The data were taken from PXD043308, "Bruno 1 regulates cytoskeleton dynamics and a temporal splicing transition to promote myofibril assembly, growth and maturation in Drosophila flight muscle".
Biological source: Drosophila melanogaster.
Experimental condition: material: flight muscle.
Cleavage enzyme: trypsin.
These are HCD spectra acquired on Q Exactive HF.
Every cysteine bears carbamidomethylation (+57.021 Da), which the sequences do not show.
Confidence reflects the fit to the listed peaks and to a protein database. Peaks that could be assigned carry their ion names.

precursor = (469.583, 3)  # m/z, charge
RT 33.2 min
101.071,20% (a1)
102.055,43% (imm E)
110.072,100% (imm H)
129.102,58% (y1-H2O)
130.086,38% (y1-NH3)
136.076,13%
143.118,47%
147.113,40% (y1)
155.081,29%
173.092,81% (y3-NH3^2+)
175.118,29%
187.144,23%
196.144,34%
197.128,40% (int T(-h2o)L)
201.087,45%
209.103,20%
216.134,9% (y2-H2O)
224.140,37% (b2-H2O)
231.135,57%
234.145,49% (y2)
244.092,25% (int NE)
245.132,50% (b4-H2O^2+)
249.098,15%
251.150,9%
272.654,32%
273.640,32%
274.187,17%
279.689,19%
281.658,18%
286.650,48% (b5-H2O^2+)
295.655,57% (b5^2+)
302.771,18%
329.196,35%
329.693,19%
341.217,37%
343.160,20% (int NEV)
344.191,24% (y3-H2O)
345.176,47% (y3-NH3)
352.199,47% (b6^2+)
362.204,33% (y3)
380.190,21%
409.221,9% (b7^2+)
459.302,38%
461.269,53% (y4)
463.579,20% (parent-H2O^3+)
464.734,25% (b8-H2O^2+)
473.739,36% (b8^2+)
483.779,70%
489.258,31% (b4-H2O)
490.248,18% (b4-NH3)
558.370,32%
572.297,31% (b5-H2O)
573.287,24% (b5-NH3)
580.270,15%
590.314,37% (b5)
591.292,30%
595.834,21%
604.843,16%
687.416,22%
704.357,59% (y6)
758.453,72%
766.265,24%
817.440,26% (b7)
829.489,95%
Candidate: QLQHT(-h2o)LNEVQSK (confidence 75%) / none of these (confidence 25%)